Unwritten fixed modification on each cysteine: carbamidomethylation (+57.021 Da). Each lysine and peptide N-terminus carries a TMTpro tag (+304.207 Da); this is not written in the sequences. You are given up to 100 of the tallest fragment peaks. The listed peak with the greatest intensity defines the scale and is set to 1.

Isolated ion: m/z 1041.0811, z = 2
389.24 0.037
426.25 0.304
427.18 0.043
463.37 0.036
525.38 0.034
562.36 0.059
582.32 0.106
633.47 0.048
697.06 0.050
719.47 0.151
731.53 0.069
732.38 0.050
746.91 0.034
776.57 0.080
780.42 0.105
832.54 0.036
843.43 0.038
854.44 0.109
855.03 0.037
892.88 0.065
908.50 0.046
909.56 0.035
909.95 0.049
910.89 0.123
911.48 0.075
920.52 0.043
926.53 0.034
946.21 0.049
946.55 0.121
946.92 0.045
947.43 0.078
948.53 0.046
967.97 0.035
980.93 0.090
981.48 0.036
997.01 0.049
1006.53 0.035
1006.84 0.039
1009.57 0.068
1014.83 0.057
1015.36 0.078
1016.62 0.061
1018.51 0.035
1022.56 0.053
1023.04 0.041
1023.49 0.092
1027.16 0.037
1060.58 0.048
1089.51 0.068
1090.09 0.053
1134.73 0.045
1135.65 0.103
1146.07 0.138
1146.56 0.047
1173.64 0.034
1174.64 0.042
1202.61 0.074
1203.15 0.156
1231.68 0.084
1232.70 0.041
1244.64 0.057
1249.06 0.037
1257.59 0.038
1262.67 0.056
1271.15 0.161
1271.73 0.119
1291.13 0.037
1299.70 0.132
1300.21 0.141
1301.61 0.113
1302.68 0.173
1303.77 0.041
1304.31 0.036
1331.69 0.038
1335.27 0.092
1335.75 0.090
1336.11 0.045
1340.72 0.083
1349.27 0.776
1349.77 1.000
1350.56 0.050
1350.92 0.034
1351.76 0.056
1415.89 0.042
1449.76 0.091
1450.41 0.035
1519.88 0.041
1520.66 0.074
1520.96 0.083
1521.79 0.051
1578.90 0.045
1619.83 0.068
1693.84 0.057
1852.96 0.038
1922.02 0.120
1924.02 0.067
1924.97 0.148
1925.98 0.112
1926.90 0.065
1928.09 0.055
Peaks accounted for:
m/z 389.24: y_3
m/z 731.53: y_7
m/z 1060.58: y_10
m/z 1173.64: y_11
m/z 1244.64: y_12
m/z 1301.61: y_13
m/z 1519.88: y_15
m/z 463.37: b_2
m/z 562.36: b_3
m/z 633.47: b_4
m/z 780.42: b_5
m/z 908.50: b_7
m/z 1134.73: b_9
m/z 1520.96: b_13
m/z 843.43: y_8-NH3
m/z 1521.79: b_13 isotope
Proposed sequence: SAVAFGALLSEGIGDTIR
Confidence in the match: 90%
PTMs: only the fixed ones
Formula: C86[13C]7H154N22[15N]2O29
Calculated mass: 2080.1489 Da
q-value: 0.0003
From protein: 4-hydroxy-3-methylbut-2-en-1-yl diphosphate synthase (flavodoxin) (ispG, A0A291QKR2)
Position in protein: 234-251
Neutral mass: 2080.148 Da

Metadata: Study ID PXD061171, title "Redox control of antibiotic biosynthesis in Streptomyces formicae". Sample species: Streptomyces formicae. Experimental condition: material: whole-cell biomass; medium: SFM agar; time: 5 days growth. Proteins were digested with trypsin. MS2 spectra: CID, acquired on Orbitrap Eclipse. The fragment scans are low resolution (about ±0.5 m/z).